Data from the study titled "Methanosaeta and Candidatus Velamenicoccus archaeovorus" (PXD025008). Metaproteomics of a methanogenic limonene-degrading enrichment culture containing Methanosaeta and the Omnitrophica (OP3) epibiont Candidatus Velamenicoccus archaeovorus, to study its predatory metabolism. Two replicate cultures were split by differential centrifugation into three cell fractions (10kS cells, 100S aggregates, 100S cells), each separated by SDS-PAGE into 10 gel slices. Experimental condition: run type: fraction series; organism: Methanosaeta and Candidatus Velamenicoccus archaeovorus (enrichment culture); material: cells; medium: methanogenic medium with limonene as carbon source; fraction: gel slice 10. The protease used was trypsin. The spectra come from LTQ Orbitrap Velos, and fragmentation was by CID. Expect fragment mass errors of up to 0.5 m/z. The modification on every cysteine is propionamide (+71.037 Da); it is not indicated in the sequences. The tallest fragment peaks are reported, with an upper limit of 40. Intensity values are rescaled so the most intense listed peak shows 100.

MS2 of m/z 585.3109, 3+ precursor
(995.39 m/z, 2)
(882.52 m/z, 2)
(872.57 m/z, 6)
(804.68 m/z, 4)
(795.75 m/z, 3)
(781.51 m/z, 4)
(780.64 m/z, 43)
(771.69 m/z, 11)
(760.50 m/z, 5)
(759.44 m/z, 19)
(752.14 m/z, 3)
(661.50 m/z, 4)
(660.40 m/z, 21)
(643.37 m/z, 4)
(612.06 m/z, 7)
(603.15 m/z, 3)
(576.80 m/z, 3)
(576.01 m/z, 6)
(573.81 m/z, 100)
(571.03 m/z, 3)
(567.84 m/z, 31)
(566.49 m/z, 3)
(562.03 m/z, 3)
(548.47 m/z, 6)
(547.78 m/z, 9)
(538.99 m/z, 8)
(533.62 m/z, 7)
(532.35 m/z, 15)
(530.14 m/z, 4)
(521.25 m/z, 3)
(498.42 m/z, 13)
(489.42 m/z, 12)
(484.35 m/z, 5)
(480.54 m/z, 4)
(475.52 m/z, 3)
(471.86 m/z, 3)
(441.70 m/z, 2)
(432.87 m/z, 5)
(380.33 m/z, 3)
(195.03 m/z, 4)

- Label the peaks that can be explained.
  780.64,y15++
660.40,y6
759.44,y7
532.35,y5
498.42,b10++
489.42,b10-H2O++
771.69,y15-H2O++
547.78,b11++
538.99,b11-H2O++
612.06,b12++
872.57,y8
760.50,y7 iso1
432.87,b9-H2O++
661.50,y6 iso1
643.37,y6-NH3
804.68,b16++
195.03,b2
380.33,y7++
752.14,y14++
441.70,b9++
882.52,b9
995.39,b10

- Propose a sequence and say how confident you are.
  GHGDKTQGTLVQGQTVK (very high, 99%)

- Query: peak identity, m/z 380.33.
  The signal at m/z 380.33 is annotated y7++: the last 7 residues (VQGQTVK), charge 2+.

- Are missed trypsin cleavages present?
  1, located after K5.

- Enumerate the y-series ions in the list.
  y5, y6, y7, y8, y14 and y15.

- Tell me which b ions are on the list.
  b2, b9, b10, b11, b12 and b16.